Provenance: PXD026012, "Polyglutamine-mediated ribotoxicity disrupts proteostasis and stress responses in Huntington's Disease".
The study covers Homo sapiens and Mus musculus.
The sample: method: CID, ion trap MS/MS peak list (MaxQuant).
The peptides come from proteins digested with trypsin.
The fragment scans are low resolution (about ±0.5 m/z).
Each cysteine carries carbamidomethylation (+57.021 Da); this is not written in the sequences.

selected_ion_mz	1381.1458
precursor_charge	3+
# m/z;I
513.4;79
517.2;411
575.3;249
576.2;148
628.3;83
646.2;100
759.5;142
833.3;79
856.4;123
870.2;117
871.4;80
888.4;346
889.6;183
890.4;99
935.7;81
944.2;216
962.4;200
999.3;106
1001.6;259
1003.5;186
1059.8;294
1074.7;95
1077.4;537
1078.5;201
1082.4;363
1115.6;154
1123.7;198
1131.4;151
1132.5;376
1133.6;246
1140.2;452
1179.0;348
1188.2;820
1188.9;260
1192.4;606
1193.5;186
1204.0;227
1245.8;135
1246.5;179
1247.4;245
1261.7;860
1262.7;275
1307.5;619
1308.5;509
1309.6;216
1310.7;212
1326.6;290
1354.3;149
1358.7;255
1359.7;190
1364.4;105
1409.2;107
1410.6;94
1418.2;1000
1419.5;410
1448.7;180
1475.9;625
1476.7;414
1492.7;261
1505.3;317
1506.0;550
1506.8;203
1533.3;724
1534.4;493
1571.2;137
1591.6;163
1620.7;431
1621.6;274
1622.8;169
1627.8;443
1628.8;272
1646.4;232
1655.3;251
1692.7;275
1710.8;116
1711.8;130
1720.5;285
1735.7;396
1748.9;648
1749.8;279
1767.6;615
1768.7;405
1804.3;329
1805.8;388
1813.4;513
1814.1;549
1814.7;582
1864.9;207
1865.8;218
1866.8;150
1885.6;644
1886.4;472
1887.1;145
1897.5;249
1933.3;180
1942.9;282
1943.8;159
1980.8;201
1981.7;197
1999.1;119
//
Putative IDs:
1) KEDSDEEEDDDSEEDEEDDEDEDEDEDEIEPAAMK and a sodium ion in place of a proton (+21.982 Da), position not fixed by the fragments - 90%
Species: Homo sapiens
Neutral mass: 4140.416 Da
Annotation:
- y24^2, 1418.2
- b21^2, 1261.7
- y20^2, 1188.2
- y26^2, 1533.3
- b29^2, 1748.9
- y32^2, 1885.6
- y25^2, 1475.9
- b11, 1307.5
- b15, 1767.6
- b10, 1192.4
- b9, 1077.4
- b30^2, 1813.4
- b11 iso1, 1308.5
- b27^2, 1627.8
- y14, 1620.7
- y5, 517.2
- b15 iso1, 1768.7
- y15, 1735.7
- y10, 1132.5
- y8, 888.4
- b30-H2O^2, 1804.3
- b25^2, 1505.3
- y33^2, 1942.9
- y14 iso1, 1621.6
- y17^2, 1001.6
- y28^2, 1655.3
- b5, 575.3
- y10 iso1, 1133.6
- y11, 1247.4
- b20^2, 1204.0
- b9 iso1, 1078.5
- b8, 962.4
- y19^2, 1123.7
- y9, 1003.5
- b10 iso1, 1193.5
- y8 iso1, 889.6
- y7, 759.5
- y21^2, 1245.8
- y6, 646.2
- y6-H2O, 628.3
- b7, 833.3